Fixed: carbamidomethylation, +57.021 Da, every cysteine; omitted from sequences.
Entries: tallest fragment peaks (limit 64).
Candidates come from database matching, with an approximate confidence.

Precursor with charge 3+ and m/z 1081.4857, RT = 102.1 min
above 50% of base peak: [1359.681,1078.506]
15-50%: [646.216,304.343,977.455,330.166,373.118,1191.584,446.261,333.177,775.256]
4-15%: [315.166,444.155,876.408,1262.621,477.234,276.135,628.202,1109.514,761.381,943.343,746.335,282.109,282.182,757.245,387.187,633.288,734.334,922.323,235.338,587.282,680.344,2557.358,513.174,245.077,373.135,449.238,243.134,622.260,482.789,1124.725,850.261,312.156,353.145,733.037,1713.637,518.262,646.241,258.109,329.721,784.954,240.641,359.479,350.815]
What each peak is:
* 1359.681 = y12
* 1078.506 = y9
* 646.216 = int PDCASD
* 977.455 = y8
* 330.166 = b3
* 373.118 = int PDC
* 1191.584 = y10
* 446.261 = y4
* 333.177 = y3
* 315.166 = y3-H2O
* 444.155 = int PDCA
* 876.408 = y7
* 1262.621 = y11
* 477.234 = b4
* 276.135 = int FQ
* 1109.514 = b9
* 761.381 = y6
* 282.182 = int PAL
* 734.334 = b6
* 587.282 = b5-H2O
* 680.344 = y12++
* 245.077 = int ED
* 373.135 = int QED
* 449.238 = a4
* 243.134 = int EL
* 312.156 = b3-H2O
* 518.262 = int ELFQ
* 258.109 = int QE
Best candidate: SELFQEDLFPDCASDEPALTTDEWLEGK
Confidence: 90%
Other possibilities: nothing close
Formula: C142H208N32O53S; Monoisotopic mass: 3241.4285 Da; Mass error: +2.1 ppm; Share of listed intensity explained: 72%; Bonds covered: 13 of 27; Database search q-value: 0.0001; Neutral mass: 3241.435 Da

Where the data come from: For digestion, trypsin was used. For these measurements the instrument was Q Exactive.